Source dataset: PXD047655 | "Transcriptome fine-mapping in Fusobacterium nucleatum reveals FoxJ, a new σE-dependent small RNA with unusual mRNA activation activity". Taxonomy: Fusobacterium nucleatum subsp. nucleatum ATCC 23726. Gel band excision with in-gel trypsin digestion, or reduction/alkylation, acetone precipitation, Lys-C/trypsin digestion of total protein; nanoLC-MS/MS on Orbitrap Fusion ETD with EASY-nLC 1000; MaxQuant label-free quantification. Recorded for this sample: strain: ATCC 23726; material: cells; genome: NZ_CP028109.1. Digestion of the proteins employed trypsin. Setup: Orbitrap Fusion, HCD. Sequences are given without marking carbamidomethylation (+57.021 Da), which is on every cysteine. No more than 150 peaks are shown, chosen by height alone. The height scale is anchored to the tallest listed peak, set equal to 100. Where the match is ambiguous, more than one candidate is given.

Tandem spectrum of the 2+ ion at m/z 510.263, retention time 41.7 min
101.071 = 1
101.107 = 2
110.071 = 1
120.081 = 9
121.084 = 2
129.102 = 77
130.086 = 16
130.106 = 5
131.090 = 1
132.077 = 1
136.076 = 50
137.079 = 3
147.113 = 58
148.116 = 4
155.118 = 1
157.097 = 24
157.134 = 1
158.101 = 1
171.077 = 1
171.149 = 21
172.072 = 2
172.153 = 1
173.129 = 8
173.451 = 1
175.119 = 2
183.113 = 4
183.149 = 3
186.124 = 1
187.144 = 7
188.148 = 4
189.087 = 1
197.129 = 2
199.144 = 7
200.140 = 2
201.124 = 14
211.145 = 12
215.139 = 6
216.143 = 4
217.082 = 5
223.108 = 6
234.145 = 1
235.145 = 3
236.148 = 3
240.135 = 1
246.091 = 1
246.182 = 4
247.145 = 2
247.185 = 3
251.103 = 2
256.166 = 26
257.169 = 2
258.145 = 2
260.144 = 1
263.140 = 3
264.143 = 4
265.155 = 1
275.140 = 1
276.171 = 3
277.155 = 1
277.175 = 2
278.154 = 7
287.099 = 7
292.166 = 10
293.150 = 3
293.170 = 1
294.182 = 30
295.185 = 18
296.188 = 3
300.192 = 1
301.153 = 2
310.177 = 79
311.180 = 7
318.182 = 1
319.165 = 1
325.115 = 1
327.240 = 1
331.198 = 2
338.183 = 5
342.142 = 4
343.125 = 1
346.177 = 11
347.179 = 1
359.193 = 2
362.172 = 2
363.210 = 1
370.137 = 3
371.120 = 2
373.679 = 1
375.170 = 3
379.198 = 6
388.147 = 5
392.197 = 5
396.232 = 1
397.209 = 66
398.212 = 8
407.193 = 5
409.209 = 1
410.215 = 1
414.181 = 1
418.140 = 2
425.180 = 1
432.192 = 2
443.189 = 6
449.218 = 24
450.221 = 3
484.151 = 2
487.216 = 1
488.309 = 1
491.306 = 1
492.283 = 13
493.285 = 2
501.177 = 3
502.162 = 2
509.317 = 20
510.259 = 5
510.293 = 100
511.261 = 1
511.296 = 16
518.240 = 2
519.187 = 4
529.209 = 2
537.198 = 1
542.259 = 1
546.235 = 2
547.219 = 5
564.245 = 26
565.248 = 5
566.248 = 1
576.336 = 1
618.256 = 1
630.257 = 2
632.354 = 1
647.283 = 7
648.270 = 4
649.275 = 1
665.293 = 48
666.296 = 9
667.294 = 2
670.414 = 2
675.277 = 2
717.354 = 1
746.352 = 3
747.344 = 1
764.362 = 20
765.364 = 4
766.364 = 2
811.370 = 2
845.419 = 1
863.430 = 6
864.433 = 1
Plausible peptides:
* GVVVTN(+0.98)GNMK (almost certain)
Calculated monoisotopic mass: 1018.5117 Da
Explained intensity: 43%
Bond coverage: 8 of 9
Source protein: Organic solvent tolerance protein OstA (HMPREF0397_0253, D5RAL8)
Residues: 46-55
Measured neutral mass: 1018.511 Da
Ion assignments: 129.102 a2 | 147.113 y1 | 665.293 y6 | 564.245 y5 | 256.166 b3 | 157.097 b2 | 449.218 y4 | 171.149 internal VV-CO | 764.362 y7 | 130.086 y1-NH3 | 201.124 internal VT | 666.296 y6 isotope | 173.129 internal VT-CO | 278.154 y2 | 287.099 internal N(+0.98)GN | 199.144 internal VV | 647.283 y6-H2O | 863.430 y8 | 392.197 y3 | 130.106 a2 isotope | 388.147 internal TN(+0.98)GN | 217.082 internal TN(+0.98) | 565.248 y5 isotope | 547.219 y5-NH3 | 148.116 y1 isotope | 765.364 y7 isotope | 648.270 y6-NH3 | 183.113 internal VT-H2O | 746.352 y7-H2O | 375.170 y3-NH3 | 450.221 y4 isotope | 667.294 y6 2nd isotope | 418.140 internal N(+0.98)GNM | 432.192 y4-NH3 | 257.169 b3 isotope | 101.107 immonium K | 766.364 y7 2nd isotope | 172.072 internal GN | 373.679 y7-H2O(2+) | 172.153 internal VV-CO isotope | 566.248 y5 2nd isotope | 864.433 y8 isotope | 158.101 b2 isotope | 845.419 y8-H2O | 649.275 y6-NH3 isotope | 260.144 y2-H2O | 300.192 internal VVT | 189.087 internal TN(+0.98)-CO | 131.090 y1-NH3 isotope | 246.091 internal NM